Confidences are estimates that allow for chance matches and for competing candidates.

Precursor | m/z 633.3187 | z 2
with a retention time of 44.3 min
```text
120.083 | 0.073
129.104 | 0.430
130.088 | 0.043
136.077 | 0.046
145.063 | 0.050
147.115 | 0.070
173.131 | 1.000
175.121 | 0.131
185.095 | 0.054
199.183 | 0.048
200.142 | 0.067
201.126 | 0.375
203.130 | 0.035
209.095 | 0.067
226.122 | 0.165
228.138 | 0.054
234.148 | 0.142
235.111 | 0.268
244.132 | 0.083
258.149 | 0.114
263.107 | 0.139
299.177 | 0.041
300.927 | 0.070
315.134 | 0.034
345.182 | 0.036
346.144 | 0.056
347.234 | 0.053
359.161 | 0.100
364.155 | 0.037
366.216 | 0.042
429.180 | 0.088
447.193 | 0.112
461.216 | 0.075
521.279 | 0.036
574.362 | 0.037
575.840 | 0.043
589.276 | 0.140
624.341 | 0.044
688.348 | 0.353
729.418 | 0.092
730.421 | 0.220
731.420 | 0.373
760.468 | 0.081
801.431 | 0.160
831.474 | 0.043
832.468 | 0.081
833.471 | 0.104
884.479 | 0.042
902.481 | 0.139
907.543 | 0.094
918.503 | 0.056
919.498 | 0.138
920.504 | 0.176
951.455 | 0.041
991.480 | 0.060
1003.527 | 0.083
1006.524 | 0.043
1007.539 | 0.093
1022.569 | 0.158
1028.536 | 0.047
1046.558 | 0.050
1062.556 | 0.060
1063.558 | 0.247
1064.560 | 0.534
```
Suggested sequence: DFTTIVQNGDR
Estimated confidence: very strong, 99%
PTMs: none; Molecular formula: C53H84N16O20; Calculated mass: 1264.6048 Da; Error: +14.3 ppm; Share of listed intensity explained: 22%; Bond coverage: 7 of 10; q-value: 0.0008; From protein: ABC transporter ATP-binding protein (BTBSAS_140015, A0A1D2LAS6); Position in protein: 337-347; Protein's organism: Brochothrix thermosphacta
Interpreted peaks:
ion	m/z
y1	175.12
y4	461.22
y5	589.28
y6	688.35
y7	801.43
y8	902.48
y9	1003.53
b2	263.11
b3	364.16
b3-H2O	346.14
b4-H2O	447.19
a2	235.11
immonium F	120.08
Probable co-eluting peptide: DKDFSVNIISK, 2+, precursor 633.35. Ions: y1 147.12, y2 234.15, b2 244.13, y3 347.23, b3 359.16, y5 574.36, y7 760.47, y9 1022.57

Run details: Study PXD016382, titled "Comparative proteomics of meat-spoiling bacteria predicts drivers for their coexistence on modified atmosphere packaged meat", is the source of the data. Recorded for this sample: material: bacterial cells; medium: meat simulation medium; time: exponential growth phase. Proteins were cut into peptides with trypsin. The mass spectrometer used was Q Exactive HF-X, with HCD as the fragmentation method.